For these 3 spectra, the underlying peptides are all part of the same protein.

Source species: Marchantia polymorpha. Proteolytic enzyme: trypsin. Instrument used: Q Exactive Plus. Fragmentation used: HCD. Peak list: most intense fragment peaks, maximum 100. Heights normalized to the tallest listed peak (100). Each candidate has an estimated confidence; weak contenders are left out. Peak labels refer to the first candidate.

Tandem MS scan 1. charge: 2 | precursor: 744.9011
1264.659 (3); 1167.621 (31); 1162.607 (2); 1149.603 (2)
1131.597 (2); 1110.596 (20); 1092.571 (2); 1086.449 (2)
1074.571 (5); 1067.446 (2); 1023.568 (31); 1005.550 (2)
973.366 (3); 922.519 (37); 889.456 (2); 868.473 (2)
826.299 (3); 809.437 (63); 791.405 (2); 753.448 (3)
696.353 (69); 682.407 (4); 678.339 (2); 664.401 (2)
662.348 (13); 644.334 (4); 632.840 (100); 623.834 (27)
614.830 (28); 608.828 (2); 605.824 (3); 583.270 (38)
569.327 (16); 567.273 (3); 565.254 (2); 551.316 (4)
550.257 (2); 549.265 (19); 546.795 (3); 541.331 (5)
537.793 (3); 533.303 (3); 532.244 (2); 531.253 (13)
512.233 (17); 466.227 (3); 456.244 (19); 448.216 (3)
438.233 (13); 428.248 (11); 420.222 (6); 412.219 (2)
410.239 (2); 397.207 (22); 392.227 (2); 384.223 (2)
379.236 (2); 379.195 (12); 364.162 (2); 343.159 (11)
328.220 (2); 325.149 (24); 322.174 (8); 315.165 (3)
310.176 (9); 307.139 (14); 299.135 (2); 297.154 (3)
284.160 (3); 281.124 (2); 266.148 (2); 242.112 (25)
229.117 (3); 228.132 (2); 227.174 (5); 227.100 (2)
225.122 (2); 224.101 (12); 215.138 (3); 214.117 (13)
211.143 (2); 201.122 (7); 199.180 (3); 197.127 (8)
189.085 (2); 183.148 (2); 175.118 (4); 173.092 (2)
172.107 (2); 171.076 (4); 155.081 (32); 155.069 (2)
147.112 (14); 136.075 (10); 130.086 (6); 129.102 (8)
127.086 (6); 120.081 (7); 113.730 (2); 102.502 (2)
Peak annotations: [(147.11, "y1"), (310.18, "y2"), (397.21, "y3"), (512.23, "y4"), (583.27, "y5"), (696.35, "y6"), (809.44, "y7"), (922.52, "y8"), (1023.57, "y9"), (1110.60, "y10"), (1167.62, "y11"), (632.84, "y12++"), (225.12, "b2"), (322.17, "b3"), (379.20, "b4"), (466.23, "b5"), (567.27, "b6"), (129.10, "y1-H2O"), (130.09, "y1-NH3"), (565.25, "y5-H2O"), (678.34, "y6-H2O"), (1005.55, "y9-H2O"), (546.80, "y10-H2O++"), (1149.60, "y11-H2O"), (623.83, "y12-H2O++"), (448.22, "b5-H2O"), (549.27, "b6-H2O"), (662.35, "b7-H2O"), (1074.57, "b11-H2O"), (197.13, "a2"), (438.23, "a5"), (127.09, "internal PG-CO"), (155.08, "internal PG"), (171.08, "internal ST-H2O"), (183.15, "internal LP-CO"), (189.09, "internal ST"), (199.18, "internal LI-CO"), (211.14, "internal LP"), (215.14, "internal TL"), (224.10, "internal PGS-H2O"), (227.17, "internal LI"), (242.11, "internal PGS"), (328.22, "internal TLI"), (343.16, "internal PGST"), (456.24, "internal PGSTL"), (569.33, "internal PGSTLI"), (136.08, "imm(Y)")]
Peptide call: [Gln->pyro-Glu]-QLPGSTLIIADSYK
Confidence in the match: near certain, 99%

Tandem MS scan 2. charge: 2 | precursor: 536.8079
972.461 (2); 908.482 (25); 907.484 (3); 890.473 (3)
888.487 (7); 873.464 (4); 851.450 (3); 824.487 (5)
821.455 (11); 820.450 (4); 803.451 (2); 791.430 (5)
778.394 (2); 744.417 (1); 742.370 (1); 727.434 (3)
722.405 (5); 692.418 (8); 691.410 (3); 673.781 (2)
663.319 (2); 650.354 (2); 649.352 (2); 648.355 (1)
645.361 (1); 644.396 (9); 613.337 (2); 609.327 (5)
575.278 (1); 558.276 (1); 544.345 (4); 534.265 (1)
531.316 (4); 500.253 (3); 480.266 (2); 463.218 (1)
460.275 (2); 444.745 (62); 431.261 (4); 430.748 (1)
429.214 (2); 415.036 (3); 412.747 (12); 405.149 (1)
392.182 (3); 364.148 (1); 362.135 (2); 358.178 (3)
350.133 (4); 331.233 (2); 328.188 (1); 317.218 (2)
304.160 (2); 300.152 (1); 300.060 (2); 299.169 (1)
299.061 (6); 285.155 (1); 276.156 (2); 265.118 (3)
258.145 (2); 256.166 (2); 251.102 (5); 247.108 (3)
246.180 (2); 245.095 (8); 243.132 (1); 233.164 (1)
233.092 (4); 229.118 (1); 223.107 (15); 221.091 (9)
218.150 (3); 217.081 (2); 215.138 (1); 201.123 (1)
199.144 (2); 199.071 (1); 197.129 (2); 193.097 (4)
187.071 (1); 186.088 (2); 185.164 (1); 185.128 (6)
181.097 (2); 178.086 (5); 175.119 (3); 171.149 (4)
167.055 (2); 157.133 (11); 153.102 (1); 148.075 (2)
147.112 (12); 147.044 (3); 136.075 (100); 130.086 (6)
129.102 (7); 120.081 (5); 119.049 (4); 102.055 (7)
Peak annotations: [(147.11, "y1"), (276.16, "y2"), (460.28, "y4"), (531.32, "y5"), (644.40, "y6"), (791.43, "y7"), (888.49, "y8"), (444.75, "y8++"), (480.27, "y9++"), (185.13, "b2"), (429.21, "b4"), (613.34, "b6"), (129.10, "y1-H2O"), (130.09, "y1-NH3"), (258.15, "y2-H2O"), (727.43, "y7-CH4SO"), (824.49, "y8-CH4SO"), (412.75, "y8-CH4SO++"), (908.48, "b9-H2O"), (157.13, "a2"), (256.17, "internal IAA"), (358.18, "internal PM[Oxidation]I"), (500.25, "internal PM[Oxidation]IAA"), (102.06, "imm(E)")]
Peptide call: LAPM[Oxidation]IAALEK
Confidence in the match: near certain, 99%
Another precursor seems to contribute: YSEFLNAVK (2+), giving y2 246.18, b2 251.10, y3 317.22, y4 431.26, y5 544.35, y6 691.41, y7 820.45, y8 907.48

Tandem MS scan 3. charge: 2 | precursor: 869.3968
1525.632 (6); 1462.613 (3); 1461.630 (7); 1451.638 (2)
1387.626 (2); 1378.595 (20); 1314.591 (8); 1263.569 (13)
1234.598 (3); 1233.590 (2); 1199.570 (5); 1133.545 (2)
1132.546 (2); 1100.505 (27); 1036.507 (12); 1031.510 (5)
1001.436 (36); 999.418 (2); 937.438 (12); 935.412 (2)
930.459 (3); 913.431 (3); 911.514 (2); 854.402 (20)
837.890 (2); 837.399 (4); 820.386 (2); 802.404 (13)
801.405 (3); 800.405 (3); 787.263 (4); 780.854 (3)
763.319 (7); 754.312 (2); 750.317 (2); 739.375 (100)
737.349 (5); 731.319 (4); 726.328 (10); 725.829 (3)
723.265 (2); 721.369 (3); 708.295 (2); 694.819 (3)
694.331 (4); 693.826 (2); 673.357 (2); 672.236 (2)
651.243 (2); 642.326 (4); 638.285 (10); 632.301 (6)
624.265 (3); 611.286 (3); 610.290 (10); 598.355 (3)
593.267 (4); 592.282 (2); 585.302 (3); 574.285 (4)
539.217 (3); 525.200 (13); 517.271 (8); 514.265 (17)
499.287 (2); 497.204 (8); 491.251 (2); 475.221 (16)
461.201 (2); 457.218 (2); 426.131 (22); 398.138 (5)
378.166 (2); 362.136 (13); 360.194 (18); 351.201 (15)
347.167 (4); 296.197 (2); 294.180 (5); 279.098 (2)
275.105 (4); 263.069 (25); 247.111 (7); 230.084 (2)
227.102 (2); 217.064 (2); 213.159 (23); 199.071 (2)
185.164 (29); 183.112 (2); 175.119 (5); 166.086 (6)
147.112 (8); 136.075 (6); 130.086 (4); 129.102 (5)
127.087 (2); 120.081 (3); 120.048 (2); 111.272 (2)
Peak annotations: [(147.11, "y1"), (294.18, "y2"), (351.20, "y3"), (514.27, "y4"), (585.30, "y5"), (642.33, "y6"), (739.38, "y7"), (854.40, "y8"), (1001.44, "y9"), (1100.51, "y10"), (1263.57, "y11"), (1378.60, "y12"), (1525.63, "y13"), (763.32, "y13++"), (213.16, "b2"), (360.19, "b3"), (475.22, "b4"), (638.29, "b5"), (737.35, "b6"), (999.42, "b8"), (129.10, "y1-H2O"), (130.09, "y1-NH3"), (937.44, "y9-CH4SO"), (1036.51, "y10-CH4SO"), (1199.57, "y11-CH4SO"), (1314.59, "y12-CH4SO"), (1461.63, "y13-CH4SO"), (731.32, "y13-CH4SO++"), (754.31, "y13-H2O++"), (296.20, "b3-CH4SO"), (574.29, "b5-CH4SO"), (673.36, "b6-CH4SO"), (820.39, "b7-CH4SO"), (935.41, "b8-CH4SO"), (185.16, "a2"), (610.29, "a5"), (837.40, "precursor-CH4SO++"), (247.11, "internal VM[Oxidation]"), (263.07, "internal M[Oxidation]D"), (279.10, "internal DY"), (362.14, "internal VM[Oxidation]D"), (378.17, "internal DYV"), (426.13, "internal M[Oxidation]DY"), (525.20, "internal VM[Oxidation]DY"), (593.27, "internal PGAYGF"), (120.08, "imm(F)"), (136.08, "imm(Y)")]
Peptide call: IVM[Oxidation]DYVM[Oxidation]DPGAYGFK
Confidence in the match: near certain, 99%

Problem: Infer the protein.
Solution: Uncharacterized protein (MARPO_0108s0018, A0A2R6WCU2).

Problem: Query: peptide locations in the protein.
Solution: LAPMIAALEK (279-288), QLPGSTLIIADSYK (289-302), IVMDYVMDPGAYGFK (303-317).

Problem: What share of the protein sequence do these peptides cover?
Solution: They cover 10% of the protein, 39 of its 387 residues.